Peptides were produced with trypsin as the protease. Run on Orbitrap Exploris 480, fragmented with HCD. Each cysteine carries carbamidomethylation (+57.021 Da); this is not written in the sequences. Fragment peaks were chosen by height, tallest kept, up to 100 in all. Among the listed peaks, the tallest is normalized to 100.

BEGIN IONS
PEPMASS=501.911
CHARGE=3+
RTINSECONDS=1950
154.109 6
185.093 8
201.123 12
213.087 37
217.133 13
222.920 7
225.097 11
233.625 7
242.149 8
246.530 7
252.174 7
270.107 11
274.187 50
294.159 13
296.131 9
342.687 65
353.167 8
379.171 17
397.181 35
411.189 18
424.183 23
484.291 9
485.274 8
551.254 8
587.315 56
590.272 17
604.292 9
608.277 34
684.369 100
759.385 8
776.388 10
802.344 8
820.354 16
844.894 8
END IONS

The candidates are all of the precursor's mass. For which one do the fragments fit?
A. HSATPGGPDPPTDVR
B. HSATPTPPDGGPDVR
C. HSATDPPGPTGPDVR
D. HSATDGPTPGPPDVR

Best fit: A
b and y ions matched in the spectrum: 12 for A, 4 for B, 4 for C and 4 for D.

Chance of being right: 99%
Assigned peaks:
int. PD 213.087
b2 225.097
int. GPD 270.107
y2 274.187
y5^2 294.159
b3 296.131
y6^2 342.687
b8^2 353.167
b4-18 379.171
b4 397.181
int. DPPT 411.189
int. PGGPD 424.183
b6 551.254
y5 587.315
b7-18 590.272
b7 608.277
y6 684.369
b9-18 802.344
b9 820.354